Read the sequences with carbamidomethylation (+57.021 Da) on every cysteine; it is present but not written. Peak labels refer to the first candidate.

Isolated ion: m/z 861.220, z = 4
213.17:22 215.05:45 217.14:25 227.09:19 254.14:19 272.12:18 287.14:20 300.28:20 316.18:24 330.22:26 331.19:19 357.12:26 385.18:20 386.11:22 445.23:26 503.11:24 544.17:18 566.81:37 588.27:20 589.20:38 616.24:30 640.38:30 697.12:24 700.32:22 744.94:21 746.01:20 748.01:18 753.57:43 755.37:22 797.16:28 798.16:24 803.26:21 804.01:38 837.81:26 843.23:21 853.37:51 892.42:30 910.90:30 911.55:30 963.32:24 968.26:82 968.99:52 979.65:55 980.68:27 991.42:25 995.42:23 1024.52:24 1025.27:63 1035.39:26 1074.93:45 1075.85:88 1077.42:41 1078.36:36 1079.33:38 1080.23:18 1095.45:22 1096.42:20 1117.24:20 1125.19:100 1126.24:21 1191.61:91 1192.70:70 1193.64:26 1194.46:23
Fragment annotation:
753.57 → y7
979.65 → y9
1191.61 → y11
853.37 → y16 2+
910.90 → y17 2+
968.26 → y18 2+
1024.52 → y19 2+
1074.93 → y20 2+
215.05 → b2
272.12 → b3
385.18 → b4
1095.45 → b10
254.14 → b3-H2O
700.32 → b7-H2O
1117.24 → b21-H2O 2+
980.68 → y9 13C
1192.70 → y11 13C
Best match: LTGIGEFFETVVTLDDVTNAKPDPEPVLLALK
Confidence in the match: fairly confident
Modifications: none; Elemental formula: C158H253N35O50; Calculated mass: 3440.8331 Da; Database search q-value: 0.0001; Neutral mass: 3440.851 Da; Residues whose order the peaks leave open: L1-T2, G5-T10, V17-K21, P22-D23, P24-E25, P26-K32

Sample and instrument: Organism(s): Bacillus subtilis subsp. subtilis NCIB 3610 = ATCC 6051 = DSM 10. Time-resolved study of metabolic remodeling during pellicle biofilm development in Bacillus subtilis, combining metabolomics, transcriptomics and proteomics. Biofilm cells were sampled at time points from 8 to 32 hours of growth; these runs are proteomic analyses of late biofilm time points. Conditions of this sample: strain: NCIB 3610; material: pellicle biofilm cells; time: 28 h. The peptides result from digestion with trypsin. Fragmentation | HCD. Fragment m/z values are accurate only to about 0.5.